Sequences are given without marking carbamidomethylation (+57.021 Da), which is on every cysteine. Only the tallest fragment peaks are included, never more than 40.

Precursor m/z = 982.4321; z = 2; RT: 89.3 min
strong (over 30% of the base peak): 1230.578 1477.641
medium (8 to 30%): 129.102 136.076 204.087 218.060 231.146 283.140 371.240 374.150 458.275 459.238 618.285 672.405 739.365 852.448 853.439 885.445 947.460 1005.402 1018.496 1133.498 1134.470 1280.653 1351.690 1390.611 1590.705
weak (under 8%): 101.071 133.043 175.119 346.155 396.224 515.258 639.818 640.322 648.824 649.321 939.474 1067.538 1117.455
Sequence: GVGCISCPDACDLTSPVR
ID confidence: 0.99
Could also be: none close
Calculated mass: 1962.8598 Da; Error: -5.2 ppm; Cleavages seen: 10 of 17
Fragment annotation:
ion	m/z
a2	129.102
C(cam) immonium	133.043
y1	175.119
internal-GC	218.060
a4	346.155
y3	371.240
b4	374.150
y4	458.275
y6	672.405
y8	947.460
y9	1018.496
y11	1230.578
y12	1390.611
y13	1477.641

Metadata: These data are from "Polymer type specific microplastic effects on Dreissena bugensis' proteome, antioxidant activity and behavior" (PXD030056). The material is from Dreissena rostriformis bugensis. The sample: material: digestive gland. Digestion: trypsin. The peptides were measured on Q Exactive HF-X.